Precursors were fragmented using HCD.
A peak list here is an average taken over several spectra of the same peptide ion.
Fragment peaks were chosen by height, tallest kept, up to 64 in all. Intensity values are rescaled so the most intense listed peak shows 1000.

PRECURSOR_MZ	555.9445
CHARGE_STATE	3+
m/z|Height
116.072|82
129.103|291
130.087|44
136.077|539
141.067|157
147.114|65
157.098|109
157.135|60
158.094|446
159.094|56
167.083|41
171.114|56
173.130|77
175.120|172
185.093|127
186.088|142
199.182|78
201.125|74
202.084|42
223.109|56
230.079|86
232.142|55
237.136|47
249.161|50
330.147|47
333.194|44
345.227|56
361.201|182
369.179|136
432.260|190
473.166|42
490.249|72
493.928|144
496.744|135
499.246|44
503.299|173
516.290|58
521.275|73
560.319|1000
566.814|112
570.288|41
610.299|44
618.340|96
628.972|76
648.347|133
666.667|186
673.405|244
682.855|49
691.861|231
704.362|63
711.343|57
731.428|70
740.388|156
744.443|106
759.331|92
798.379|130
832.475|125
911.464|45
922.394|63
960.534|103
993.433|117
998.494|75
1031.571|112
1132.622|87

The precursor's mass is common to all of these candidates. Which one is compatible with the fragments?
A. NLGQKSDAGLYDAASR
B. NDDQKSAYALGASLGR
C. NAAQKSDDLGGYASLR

Candidate B: NDDQKSAYALGASLGR. The number of matched b and y ions is 2 for A, 13 for B and 2 for C.

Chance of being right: 99%
Fragment matches:
- 136.077: imm(Y)
- 158.094: y1-NH3
- 159.094: y1-NH3 M+1
- 171.114: int LG
- 173.130: int SL-CO
- 175.120: y1
- 201.125: int SL
- 202.084: a2
- 230.079: b2
- 232.142: y2
- 345.227: y3
- 432.260: y4
- 473.166: b4
- 503.299: y5
- 560.319: y6
- 673.405: y7
- 744.443: y8
- 759.331: b7
- 922.394: b8
- 960.534: y10-H2O
- 993.433: b9